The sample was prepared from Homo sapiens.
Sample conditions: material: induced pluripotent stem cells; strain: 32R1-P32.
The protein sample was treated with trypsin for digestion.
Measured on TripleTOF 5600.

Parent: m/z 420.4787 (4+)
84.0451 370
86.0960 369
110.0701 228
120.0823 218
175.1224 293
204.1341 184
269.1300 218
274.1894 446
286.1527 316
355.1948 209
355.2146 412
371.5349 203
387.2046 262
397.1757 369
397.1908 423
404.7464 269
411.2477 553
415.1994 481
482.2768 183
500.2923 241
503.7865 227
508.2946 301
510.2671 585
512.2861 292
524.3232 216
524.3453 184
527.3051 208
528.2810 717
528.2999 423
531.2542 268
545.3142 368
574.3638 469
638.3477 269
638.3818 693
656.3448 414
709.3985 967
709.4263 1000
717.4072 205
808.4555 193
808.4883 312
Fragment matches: 175.1224: y1, 274.1894: y2, 411.2477: y3, 524.3232: y4, 638.3818: y5, 709.3985: y6, 355.2146: y6 2+, 808.4883: y7, 404.7464: y7 2+, 512.2861: y9 2+, 286.1527: b2, 415.1994: b3, 528.2810: b4, 656.3448: b5, 503.7865: y9-NH3 2+, 269.1300: b2-NH3, 397.1757: b3-H2O, 510.2671: b4-H2O, 387.2046: a3, 84.0451: imm(E-H2O), 86.0960: imm(L/I), 110.0701: imm(H)
Suggested sequence: ERELQNTVANLHVR (firm, 99%)
Monoisotopic mass: 1677.8911 Da | Mass error: -3.2 ppm | Intensity explained: 62% | From protein: Secretory carrier-associated membrane protein 2 (SCAMP2, O15127) | Protein positions: 103-116 | Precursor neutral mass: 1677.886 Da | Order not fixed by the main ion series: E1-R2, N6-T7